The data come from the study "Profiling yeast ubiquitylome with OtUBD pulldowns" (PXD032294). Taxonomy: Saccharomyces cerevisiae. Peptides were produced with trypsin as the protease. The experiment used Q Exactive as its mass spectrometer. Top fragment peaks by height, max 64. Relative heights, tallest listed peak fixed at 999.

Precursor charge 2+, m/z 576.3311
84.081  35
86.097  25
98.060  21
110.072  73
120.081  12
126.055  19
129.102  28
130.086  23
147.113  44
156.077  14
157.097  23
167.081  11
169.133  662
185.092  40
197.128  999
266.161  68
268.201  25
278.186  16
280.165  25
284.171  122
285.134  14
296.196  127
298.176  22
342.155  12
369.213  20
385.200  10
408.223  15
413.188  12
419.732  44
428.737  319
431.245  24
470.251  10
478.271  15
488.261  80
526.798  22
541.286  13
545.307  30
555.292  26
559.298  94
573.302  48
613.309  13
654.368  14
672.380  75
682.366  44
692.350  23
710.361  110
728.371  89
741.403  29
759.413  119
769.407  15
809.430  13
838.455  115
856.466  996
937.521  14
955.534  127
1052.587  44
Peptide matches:
1. VPVPSLAGFHK - firm, 99%
Modified residues: none; Share of listed intensity explained: 90%; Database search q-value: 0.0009; Protein: Small ribosomal subunit protein eS7A (RPS7A, P26786); Protein positions: 62-72; Observed mass: 1150.648 Da; Cleavage: one end was not made by the enzyme
Peak labels: imm K-NH3 at 84.081; imm L/I at 86.097; imm H at 110.072; imm F at 120.081; y1-H2O at 129.102; y1-NH3 at 130.086; y1 at 147.113; int. PS-CO at 157.097; int. PS-H2O at 167.081; a2 at 169.133; int. PS at 185.092; b2 at 197.128; y2-H2O at 266.161; a3 at 268.201; b3-H2O at 278.186; int. PSL-H2O at 280.165; y2 at 284.171; int. FH at 285.134; b3 at 296.196; int. PSL at 298.176; int. GFH at 342.155; int. PSLA at 369.213; y8-H2O 2+ at 419.732; y8 2+ at 428.737; y4-H2O at 470.251; y9 2+ at 478.271; y4 at 488.261; y10 2+ at 526.798; y5 at 559.298; int. PSLAGF at 573.302; y6 at 672.380; y7-H2O at 741.403; y7 at 759.413; y8-H2O at 838.455; y8 at 856.466; y9-H2O at 937.521; y9 at 955.534; y10 at 1052.587